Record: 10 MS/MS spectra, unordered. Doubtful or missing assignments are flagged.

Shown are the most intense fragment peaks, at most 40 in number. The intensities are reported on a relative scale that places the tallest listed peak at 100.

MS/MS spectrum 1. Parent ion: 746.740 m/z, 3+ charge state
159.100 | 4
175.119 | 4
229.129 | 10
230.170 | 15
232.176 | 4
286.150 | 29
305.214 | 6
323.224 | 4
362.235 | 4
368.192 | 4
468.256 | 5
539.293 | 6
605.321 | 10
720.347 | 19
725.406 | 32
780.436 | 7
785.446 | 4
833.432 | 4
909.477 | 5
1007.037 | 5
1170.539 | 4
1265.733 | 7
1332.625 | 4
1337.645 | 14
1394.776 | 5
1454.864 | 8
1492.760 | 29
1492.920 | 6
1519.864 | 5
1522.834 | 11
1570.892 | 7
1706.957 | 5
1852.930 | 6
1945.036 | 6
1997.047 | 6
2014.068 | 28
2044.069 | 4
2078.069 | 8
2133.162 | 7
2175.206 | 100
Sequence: [TMTpro]-GQDDLK[TMTpro]EQLAM[Oxidation]VE[Dehydrated]R (strong)
Modified residues: a TMTpro tag on the N-terminus, a TMTpro tag on K6, oxidation on M11 and dehydration on E13
Molecular formula: C83[13C]14H162N22[15N]4O31S
Taxon: Mus musculus
Residues the ladder does not order: Q2-D3, L9-A10, M11-V12
Marked peaks:
159.100 | 4 (none)
175.119 | 4 (y1)
229.129 | 10 (none)
230.170 | 15 (none)
232.176 | 4 (none)
286.150 | 29 (y2)
305.214 | 6 (intact tag)
323.224 | 4 (none)
362.235 | 4 (b1)
368.192 | 4 (y3-NH3)
468.256 | 5 (y4-CH4SO)
539.293 | 6 (y5-CH4SO)
605.321 | 10 (b3)
720.347 | 19 (b4)
725.406 | 32 (p-CH4SO+++)
780.436 | 7 (y7-CH4SO)
785.446 | 4 (none)
833.432 | 4 (b5)
909.477 | 5 (y8-CH4SO)
1007.037 | 5 (none)
1170.539 | 4 (none)
1265.733 | 7 (b6)
1332.625 | 4 (none)
1337.645 | 14 (none)
1394.776 | 5 (b7)
1454.864 | 8 (y10-CH4SO)
1492.760 | 29 (none)
1492.920 | 6 (none)
1519.864 | 5 (none)
1522.834 | 11 (b8)
1570.892 | 7 (none)
1706.957 | 5 (b10)
1852.930 | 6 (none)
1945.036 | 6 (none)
1997.047 | 6 (none)
2014.068 | 28 (none)
2044.069 | 4 (none)
2078.069 | 8 (none)
2133.162 | 7 (none)
2175.206 | 100 (none)

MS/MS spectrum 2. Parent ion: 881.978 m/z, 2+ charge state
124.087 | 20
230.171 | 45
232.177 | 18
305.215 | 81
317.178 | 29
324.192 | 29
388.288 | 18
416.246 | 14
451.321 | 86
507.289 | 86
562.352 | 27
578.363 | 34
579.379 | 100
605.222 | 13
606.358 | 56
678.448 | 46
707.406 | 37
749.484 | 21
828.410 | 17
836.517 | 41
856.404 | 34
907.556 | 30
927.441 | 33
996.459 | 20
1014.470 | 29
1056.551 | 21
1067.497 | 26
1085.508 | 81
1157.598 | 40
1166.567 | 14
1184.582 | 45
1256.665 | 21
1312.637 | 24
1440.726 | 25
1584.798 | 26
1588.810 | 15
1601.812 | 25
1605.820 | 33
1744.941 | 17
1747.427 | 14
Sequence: [+304.2071]-W[+15.9949]VTC[+45.9877]ASAVQK[+304.2071] (weak)
Marked peaks:
124.087 | 20 (none)
230.171 | 45 (none)
232.177 | 18 (none)
305.215 | 81 (intact tag)
317.178 | 29 (none)
324.192 | 29 (none)
388.288 | 18 (none)
416.246 | 14 (none)
451.321 | 86 (y1)
507.289 | 86 (b1)
562.352 | 27 (y2-NH3)
578.363 | 34 (a2)
579.379 | 100 (y2)
605.222 | 13 (none)
606.358 | 56 (b2)
678.448 | 46 (y3)
707.406 | 37 (b3)
749.484 | 21 (y4)
828.410 | 17 (a4)
836.517 | 41 (y5)
856.404 | 34 (b4)
907.556 | 30 (y6)
927.441 | 33 (b5)
996.459 | 20 (b6-H2O)
1014.470 | 29 (b6)
1056.551 | 21 (y7)
1067.497 | 26 (b7-H2O)
1085.508 | 81 (b7)
1157.598 | 40 (y8)
1166.567 | 14 (b8-H2O)
1184.582 | 45 (b8)
1256.665 | 21 (y9)
1312.637 | 24 (b9)
1440.726 | 25 (none)
1584.798 | 26 (none)
1588.810 | 15 (none)
1601.812 | 25 (none)
1605.820 | 33 (none)
1744.941 | 17 (none)
1747.427 | 14 (none)

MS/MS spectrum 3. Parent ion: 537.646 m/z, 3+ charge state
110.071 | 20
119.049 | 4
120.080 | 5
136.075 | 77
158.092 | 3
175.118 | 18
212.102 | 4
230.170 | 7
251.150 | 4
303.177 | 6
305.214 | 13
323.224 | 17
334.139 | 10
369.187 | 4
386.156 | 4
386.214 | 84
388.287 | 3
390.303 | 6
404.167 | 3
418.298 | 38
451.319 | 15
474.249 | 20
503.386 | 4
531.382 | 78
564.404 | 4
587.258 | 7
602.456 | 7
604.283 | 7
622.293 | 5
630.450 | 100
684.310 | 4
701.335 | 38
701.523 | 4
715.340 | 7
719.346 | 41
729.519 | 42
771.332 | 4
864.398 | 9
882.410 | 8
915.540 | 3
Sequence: [TMTpro]-LLVVYPW[Dioxidation]TQR (strong)
Modified residues: a TMTpro tag on the N-terminus and dioxidation on W7
Molecular formula: C70[13C]7H120N16[15N]2O19
Residues the ladder does not order: W7-T8
Marked peaks:
110.071 | 20 (none)
119.049 | 4 (none)
120.080 | 5 (none)
136.075 | 77 (immonium Y)
158.092 | 3 (y1-NH3)
175.118 | 18 (y1)
212.102 | 4 (none)
230.170 | 7 (none)
251.150 | 4 (none)
303.177 | 6 (y2)
305.214 | 13 (intact tag)
323.224 | 17 (none)
334.139 | 10 (none)
369.187 | 4 (none)
386.156 | 4 (none)
386.214 | 84 (y3-H2O)
388.287 | 3 (none)
390.303 | 6 (a1)
404.167 | 3 (none)
418.298 | 38 (b1)
451.319 | 15 (none)
474.249 | 20 (none)
503.386 | 4 (a2)
531.382 | 78 (b2)
564.404 | 4 (none)
587.258 | 7 (none)
602.456 | 7 (a3)
604.283 | 7 (y4-H2O)
622.293 | 5 (y4)
630.450 | 100 (b3)
684.310 | 4 (none)
701.335 | 38 (y5-H2O)
701.523 | 4 (a4)
715.340 | 7 (none)
719.346 | 41 (y5)
729.519 | 42 (b4)
771.332 | 4 (none)
864.398 | 9 (y6-H2O)
882.410 | 8 (y6)
915.540 | 3 (none)

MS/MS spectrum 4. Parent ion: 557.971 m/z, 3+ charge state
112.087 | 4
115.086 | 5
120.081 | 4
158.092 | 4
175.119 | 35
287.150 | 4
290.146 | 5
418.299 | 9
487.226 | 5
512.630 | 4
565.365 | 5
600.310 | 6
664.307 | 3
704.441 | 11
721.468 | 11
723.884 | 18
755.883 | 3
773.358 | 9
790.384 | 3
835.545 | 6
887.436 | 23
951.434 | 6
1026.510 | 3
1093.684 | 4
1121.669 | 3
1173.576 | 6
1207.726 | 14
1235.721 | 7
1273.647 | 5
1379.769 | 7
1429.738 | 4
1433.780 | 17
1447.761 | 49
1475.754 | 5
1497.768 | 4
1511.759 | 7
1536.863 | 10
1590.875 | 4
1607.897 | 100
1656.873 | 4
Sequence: [TMTpro]-LFRPW[Trp->Kynurenin]LNM[Oxidation]DR (strong)
Modified residues: a TMTpro tag on the N-terminus, oxidation to kynurenine on W5 and oxidation on M8
Molecular formula: C69[13C]7H119N19[15N]2O19S
Residues the ladder does not order: P4-W5
Marked peaks:
112.087 | 4 (immonium R-NH3)
115.086 | 5 (none)
120.081 | 4 (immonium F)
158.092 | 4 (y1-NH3)
175.119 | 35 (y1)
287.150 | 4 (none)
290.146 | 5 (y2)
418.299 | 9 (b1)
487.226 | 5 (y4-CH4SO)
512.630 | 4 (none)
565.365 | 5 (b2)
600.310 | 6 (y5-CH4SO)
664.307 | 3 (y5)
704.441 | 11 (b3-NH3)
721.468 | 11 (b3)
723.884 | 18 (none)
755.883 | 3 (none)
773.358 | 9 (none)
790.384 | 3 (y6-CH4SO)
835.545 | 6 (none)
887.436 | 23 (y7-CH4SO)
951.434 | 6 (y7)
1026.510 | 3 (none)
1093.684 | 4 (a6)
1121.669 | 3 (b6)
1173.576 | 6 (none)
1207.726 | 14 (a7)
1235.721 | 7 (b7)
1273.647 | 5 (none)
1379.769 | 7 (none)
1429.738 | 4 (none)
1433.780 | 17 (b9-CH4SO)
1447.761 | 49 (none)
1475.754 | 5 (none)
1497.768 | 4 (none)
1511.759 | 7 (none)
1536.863 | 10 (none)
1590.875 | 4 (none)
1607.897 | 100 (none)
1656.873 | 4 (none)

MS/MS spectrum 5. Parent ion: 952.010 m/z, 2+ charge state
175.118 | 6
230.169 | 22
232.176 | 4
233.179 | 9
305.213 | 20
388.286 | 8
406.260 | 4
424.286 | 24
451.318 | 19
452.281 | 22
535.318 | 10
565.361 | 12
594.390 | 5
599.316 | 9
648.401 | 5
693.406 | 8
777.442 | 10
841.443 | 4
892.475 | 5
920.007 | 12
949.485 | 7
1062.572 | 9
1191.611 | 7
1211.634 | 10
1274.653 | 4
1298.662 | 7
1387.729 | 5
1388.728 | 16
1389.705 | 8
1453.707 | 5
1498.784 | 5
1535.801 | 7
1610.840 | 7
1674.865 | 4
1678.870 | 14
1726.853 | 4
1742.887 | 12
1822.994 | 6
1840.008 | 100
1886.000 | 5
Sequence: [TMTpro]-FM[Oxidation]IELDGTE[Dehydrated]NK[TMTpro] (weak); alternatively [TMTpro]-FM[Oxidation]IELDGT[Dehydrated]ENK[TMTpro] (very weak); alternatively [TMTpro]-FM[Oxidation]IELD[Dehydrated]GTENK[TMTpro] (very weak)
Taxon: Mus musculus
Marked peaks under the best match:
175.118 | 6 (none)
230.169 | 22 (none)
232.176 | 4 (none)
233.179 | 9 (none)
305.213 | 20 (intact tag)
388.286 | 8 (none)
406.260 | 4 (none)
424.286 | 24 (a1)
451.318 | 19 (y1)
452.281 | 22 (b1)
535.318 | 10 (b2-CH4SO)
565.361 | 12 (y2)
594.390 | 5 (none)
599.316 | 9 (b2)
648.401 | 5 (b3-CH4SO)
693.406 | 8 (none)
777.442 | 10 (y4)
841.443 | 4 (b4)
892.475 | 5 (none)
920.007 | 12 (p-CH4SO++)
949.485 | 7 (y6)
1062.572 | 9 (y7)
1191.611 | 7 (y8)
1211.634 | 10 (none)
1274.653 | 4 (b9-CH4SO)
1298.662 | 7 (none)
1387.729 | 5 (y10-CH4SO)
1388.728 | 16 (none)
1389.705 | 8 (none)
1453.707 | 5 (none)
1498.784 | 5 (none)
1535.801 | 7 (none)
1610.840 | 7 (none)
1674.865 | 4 (none)
1678.870 | 14 (none)
1726.853 | 4 (none)
1742.887 | 12 (none)
1822.994 | 6 (none)
1840.008 | 100 (none)
1886.000 | 5 (none)

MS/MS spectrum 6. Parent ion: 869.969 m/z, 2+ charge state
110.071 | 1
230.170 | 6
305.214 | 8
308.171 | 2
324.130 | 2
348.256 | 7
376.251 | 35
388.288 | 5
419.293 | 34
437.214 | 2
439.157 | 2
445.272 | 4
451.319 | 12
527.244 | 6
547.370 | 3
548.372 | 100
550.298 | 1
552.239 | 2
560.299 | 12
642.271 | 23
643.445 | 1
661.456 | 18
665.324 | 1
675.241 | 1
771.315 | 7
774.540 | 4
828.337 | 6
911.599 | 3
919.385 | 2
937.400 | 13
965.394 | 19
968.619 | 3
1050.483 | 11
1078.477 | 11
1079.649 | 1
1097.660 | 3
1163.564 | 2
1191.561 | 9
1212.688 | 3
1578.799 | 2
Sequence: [+304.2071]-AC[+47.9847]DEGHIIPK[+304.2071] (weak)
Marked peaks:
110.071 | 1 (immonium H)
230.170 | 6 (none)
305.214 | 8 (intact tag)
308.171 | 2 (int GHI)
324.130 | 2 (int EGH)
348.256 | 7 (a1)
376.251 | 35 (b1)
388.288 | 5 (none)
419.293 | 34 (none)
437.214 | 2 (int EGHI)
439.157 | 2 (int DEGH)
445.272 | 4 (none)
451.319 | 12 (y1)
527.244 | 6 (b2)
547.370 | 3 (none)
548.372 | 100 (y2)
550.298 | 1 (none)
552.239 | 2 (none)
560.299 | 12 (none)
642.271 | 23 (b3)
643.445 | 1 (y3-H2O)
661.456 | 18 (y3)
665.324 | 1 (none)
675.241 | 1 (none)
771.315 | 7 (b4)
774.540 | 4 (y4)
828.337 | 6 (b5)
911.599 | 3 (y5)
919.385 | 2 (none)
937.400 | 13 (a6)
965.394 | 19 (b6)
968.619 | 3 (y6)
1050.483 | 11 (a7)
1078.477 | 11 (b7)
1079.649 | 1 (y7-H2O)
1097.660 | 3 (y7)
1163.564 | 2 (a8)
1191.561 | 9 (b8)
1212.688 | 3 (y8)
1578.799 | 2 (none)

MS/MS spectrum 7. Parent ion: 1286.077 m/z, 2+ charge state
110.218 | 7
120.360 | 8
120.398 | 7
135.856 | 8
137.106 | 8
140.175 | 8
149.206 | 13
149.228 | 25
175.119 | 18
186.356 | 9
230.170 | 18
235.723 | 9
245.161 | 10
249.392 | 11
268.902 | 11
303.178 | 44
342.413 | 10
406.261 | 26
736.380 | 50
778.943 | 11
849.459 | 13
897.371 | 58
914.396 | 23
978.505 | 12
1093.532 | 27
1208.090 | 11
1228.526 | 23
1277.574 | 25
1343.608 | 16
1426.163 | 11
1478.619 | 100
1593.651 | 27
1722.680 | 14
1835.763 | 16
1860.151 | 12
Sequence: [TMTpro]-TTNDLEDSYGQEW[Dioxidation]TYEQR (strong)
Modified residues: a TMTpro tag on the N-terminus and dioxidation on W13
Molecular formula: C103[13C]7H160N26[15N]2O43
Taxon: Mus musculus
Residues the ladder does not order: T2-D4, S8-Y9, G10-E12, W13-E16
Marked peaks:
110.218 | 7 (none)
120.360 | 8 (none)
120.398 | 7 (none)
135.856 | 8 (none)
137.106 | 8 (none)
140.175 | 8 (none)
149.206 | 13 (none)
149.228 | 25 (none)
175.119 | 18 (y1)
186.356 | 9 (none)
230.170 | 18 (none)
235.723 | 9 (none)
245.161 | 10 (none)
249.392 | 11 (none)
268.902 | 11 (none)
303.178 | 44 (y2)
342.413 | 10 (none)
406.261 | 26 (b1)
736.380 | 50 (b4)
778.943 | 11 (none)
849.459 | 13 (b5)
897.371 | 58 (y6-NH3)
914.396 | 23 (y6)
978.505 | 12 (b6)
1093.532 | 27 (b7)
1208.090 | 11 (none)
1228.526 | 23 (y9)
1277.574 | 25 (p-NH3++)
1343.608 | 16 (b9)
1426.163 | 11 (none)
1478.619 | 100 (y11)
1593.651 | 27 (y12)
1722.680 | 14 (y13)
1835.763 | 16 (y14)
1860.151 | 12 (none)

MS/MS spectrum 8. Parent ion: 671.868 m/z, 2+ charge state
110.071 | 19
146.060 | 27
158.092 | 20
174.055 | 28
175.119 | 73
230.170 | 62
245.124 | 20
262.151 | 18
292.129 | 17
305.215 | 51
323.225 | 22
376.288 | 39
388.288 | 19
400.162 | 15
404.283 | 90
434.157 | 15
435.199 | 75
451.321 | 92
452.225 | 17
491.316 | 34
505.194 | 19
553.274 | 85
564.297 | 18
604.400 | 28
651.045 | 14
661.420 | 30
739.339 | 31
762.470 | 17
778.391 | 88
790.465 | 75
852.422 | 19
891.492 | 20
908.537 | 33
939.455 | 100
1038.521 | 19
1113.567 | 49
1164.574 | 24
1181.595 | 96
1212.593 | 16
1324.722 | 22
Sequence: [TMTpro]-VSLGETW[Trp->Kynurenin]SR (strong)
Modified residues: a TMTpro tag on the N-terminus and oxidation to kynurenine on W7
Molecular formula: C52[13C]7H96N14[15N]2O19
Taxon: Mus musculus
Residues the ladder does not order: none
Marked peaks:
110.071 | 19 (none)
146.060 | 27 (none)
158.092 | 20 (y1-NH3)
174.055 | 28 (none)
175.119 | 73 (y1)
230.170 | 62 (none)
245.124 | 20 (y2-NH3)
262.151 | 18 (y2)
292.129 | 17 (int TW[Trp->Kynurenin])
305.215 | 51 (intact tag)
323.225 | 22 (none)
376.288 | 39 (a1)
388.288 | 19 (none)
400.162 | 15 (none)
404.283 | 90 (b1)
434.157 | 15 (none)
435.199 | 75 (y3-NH3)
451.321 | 92 (none)
452.225 | 17 (y3)
491.316 | 34 (b2)
505.194 | 19 (none)
553.274 | 85 (y4)
564.297 | 18 (none)
604.400 | 28 (b3)
651.045 | 14 (none)
661.420 | 30 (b4)
739.339 | 31 (y6)
762.470 | 17 (a5)
778.391 | 88 (none)
790.465 | 75 (b5)
852.422 | 19 (y7)
891.492 | 20 (none)
908.537 | 33 (none)
939.455 | 100 (y8)
1038.521 | 19 (none)
1113.567 | 49 (none)
1164.574 | 24 (none)
1181.595 | 96 (none)
1212.593 | 16 (none)
1324.722 | 22 (none)

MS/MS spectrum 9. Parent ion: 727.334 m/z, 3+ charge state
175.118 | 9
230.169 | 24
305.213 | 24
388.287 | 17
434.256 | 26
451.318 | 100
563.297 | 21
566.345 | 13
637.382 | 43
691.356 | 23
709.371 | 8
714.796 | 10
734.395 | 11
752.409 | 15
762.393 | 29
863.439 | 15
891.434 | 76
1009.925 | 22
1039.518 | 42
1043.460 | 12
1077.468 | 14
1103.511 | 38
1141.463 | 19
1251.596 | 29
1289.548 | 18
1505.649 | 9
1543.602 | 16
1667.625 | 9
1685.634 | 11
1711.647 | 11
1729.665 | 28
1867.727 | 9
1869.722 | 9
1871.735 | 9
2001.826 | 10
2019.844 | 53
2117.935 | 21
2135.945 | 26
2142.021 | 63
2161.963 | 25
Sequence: [TMTpro]-EEQAEPDGTEDADK[TMTpro] + a potassium ion in place of a proton (+37.956 Da) (site open) (strong)
Taxon: Mus musculus
Marked peaks:
175.118 | 9 (none)
230.169 | 24 (none)
305.213 | 24 (intact tag)
388.287 | 17 (none)
434.256 | 26 (b1)
451.318 | 100 (y1)
563.297 | 21 (b2)
566.345 | 13 (y2)
637.382 | 43 (y3)
691.356 | 23 (b3)
709.371 | 8 (none)
714.796 | 10 (none)
734.395 | 11 (y4-H2O)
752.409 | 15 (y4)
762.393 | 29 (b4)
863.439 | 15 (y5-H2O)
891.434 | 76 (none)
1009.925 | 22 (none)
1039.518 | 42 (y7)
1043.460 | 12 (none)
1077.468 | 14 (none)
1103.511 | 38 (none)
1141.463 | 19 (b7)
1251.596 | 29 (y9)
1289.548 | 18 (none)
1505.649 | 9 (none)
1543.602 | 16 (b11)
1667.625 | 9 (none)
1685.634 | 11 (none)
1711.647 | 11 (b13-H2O)
1729.665 | 28 (b13)
1867.727 | 9 (none)
1869.722 | 9 (none)
1871.735 | 9 (none)
2001.826 | 10 (none)
2019.844 | 53 (none)
2117.935 | 21 (none)
2135.945 | 26 (none)
2142.021 | 63 (none)
2161.963 | 25 (none)

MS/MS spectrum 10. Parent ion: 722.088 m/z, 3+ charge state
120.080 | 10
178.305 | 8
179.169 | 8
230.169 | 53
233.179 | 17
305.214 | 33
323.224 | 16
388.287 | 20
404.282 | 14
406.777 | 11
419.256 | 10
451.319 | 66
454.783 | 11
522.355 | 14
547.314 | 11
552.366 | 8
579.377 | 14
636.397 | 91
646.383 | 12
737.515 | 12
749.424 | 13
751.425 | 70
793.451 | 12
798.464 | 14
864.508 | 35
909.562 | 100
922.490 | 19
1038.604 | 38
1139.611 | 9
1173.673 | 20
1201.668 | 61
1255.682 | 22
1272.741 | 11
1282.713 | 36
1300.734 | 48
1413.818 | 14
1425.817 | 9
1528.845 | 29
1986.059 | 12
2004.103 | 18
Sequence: [TMTpro]-K[TMTpro]GDEYVIN[Deamidated]GQK[TMTpro] (very strong)
Modified residues: a TMTpro tag on the N-terminus, a TMTpro tag on K1, deamidation on N8 and a TMTpro tag on K11
Molecular formula: C78[13C]21H161N17[15N]6O29
Taxon: Mus musculus
Residues the ladder does not order: G2-D3
Marked peaks:
120.080 | 10 (none)
178.305 | 8 (none)
179.169 | 8 (none)
230.169 | 53 (none)
233.179 | 17 (none)
305.214 | 33 (intact tag)
323.224 | 16 (none)
388.287 | 20 (none)
404.282 | 14 (none)
406.777 | 11 (none)
419.256 | 10 (none)
451.319 | 66 (y1)
454.783 | 11 (none)
522.355 | 14 (none)
547.314 | 11 (none)
552.366 | 8 (none)
579.377 | 14 (y2)
636.397 | 91 (y3)
646.383 | 12 (none)
737.515 | 12 (b1)
749.424 | 13 (none)
751.425 | 70 (y4)
793.451 | 12 (none)
798.464 | 14 (none)
864.508 | 35 (y5)
909.562 | 100 (b3)
922.490 | 19 (none)
1038.604 | 38 (b4)
1139.611 | 9 (none)
1173.673 | 20 (a5)
1201.668 | 61 (b5)
1255.682 | 22 (y8)
1272.741 | 11 (a6)
1282.713 | 36 (none)
1300.734 | 48 (b6)
1413.818 | 14 (b7)
1425.817 | 9 (none)
1528.845 | 29 (b8)
1986.059 | 12 (none)
2004.103 | 18 (none)

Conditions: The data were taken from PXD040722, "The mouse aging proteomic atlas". Source species: Mus musculus. Protein cleavage by trypsin. Recorded on Orbitrap Fusion Lumos.